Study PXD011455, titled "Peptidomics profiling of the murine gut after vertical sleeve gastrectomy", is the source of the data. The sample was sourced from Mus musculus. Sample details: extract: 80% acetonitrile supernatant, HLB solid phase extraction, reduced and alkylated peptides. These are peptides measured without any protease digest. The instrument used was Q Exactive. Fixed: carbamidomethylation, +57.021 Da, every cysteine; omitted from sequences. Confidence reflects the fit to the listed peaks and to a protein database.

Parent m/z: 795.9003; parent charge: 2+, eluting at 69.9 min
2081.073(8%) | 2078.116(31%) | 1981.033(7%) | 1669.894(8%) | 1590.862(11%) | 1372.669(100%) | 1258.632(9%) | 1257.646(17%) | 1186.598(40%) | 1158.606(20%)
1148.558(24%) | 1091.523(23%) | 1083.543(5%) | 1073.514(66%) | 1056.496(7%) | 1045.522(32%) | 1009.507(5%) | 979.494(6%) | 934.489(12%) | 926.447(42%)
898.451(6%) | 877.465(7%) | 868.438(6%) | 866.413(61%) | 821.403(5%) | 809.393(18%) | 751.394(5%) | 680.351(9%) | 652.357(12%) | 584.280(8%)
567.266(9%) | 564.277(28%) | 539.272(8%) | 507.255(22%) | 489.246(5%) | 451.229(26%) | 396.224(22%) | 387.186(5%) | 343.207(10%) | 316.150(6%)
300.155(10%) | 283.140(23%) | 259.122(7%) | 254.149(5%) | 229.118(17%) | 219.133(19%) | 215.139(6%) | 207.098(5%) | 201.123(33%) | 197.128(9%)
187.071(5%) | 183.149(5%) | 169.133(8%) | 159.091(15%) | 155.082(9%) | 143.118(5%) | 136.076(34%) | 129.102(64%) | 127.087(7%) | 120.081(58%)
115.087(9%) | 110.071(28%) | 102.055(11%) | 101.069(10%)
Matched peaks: y2 +LS = 219.13; b5 = 507.26; b6 +G = 564.28; b9 +PQH = 926.45; b10 +F = 1073.51; b11 +I = 1186.60; b12 +A = 1257.65; b13 +D = 1372.67; y2-H2O = 201.12; y3-H2O = 316.15; y4-H2O = 387.19; y9-H2O = 1009.51; b5-H2O = 489.25; b10-NH3 = 1056.50; a2 = 197.13; a3 = 254.15; a9 = 898.45; a10 = 1045.52; a11 = 1158.61; int. GP-CO = 127.09; int. GP = 155.08; int. AD = 187.07; int. DL = 229.12; int. GPQ = 283.14; int. IAD = 300.16; int. LGPQ = 396.22; immonium H = 110.07; immonium F = 120.08
Possible identities:
1. [Gln->pyro-Glu]-QLGPQGPQHFIADLS (99%)
Modifications: cyclisation to pyroglutamate on the N-terminus | Elemental formula: C72H107N19O22 | Theoretical neutral mass: 1589.7838 Da | Precursor error: +1.4 ppm | Bond coverage: 7 of 14 | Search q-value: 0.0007 | Taxon: Mus musculus | Measured neutral mass: 1589.786 Da | Order not fixed by the main ion series: Q1-Q5, P7-H9, L14-S15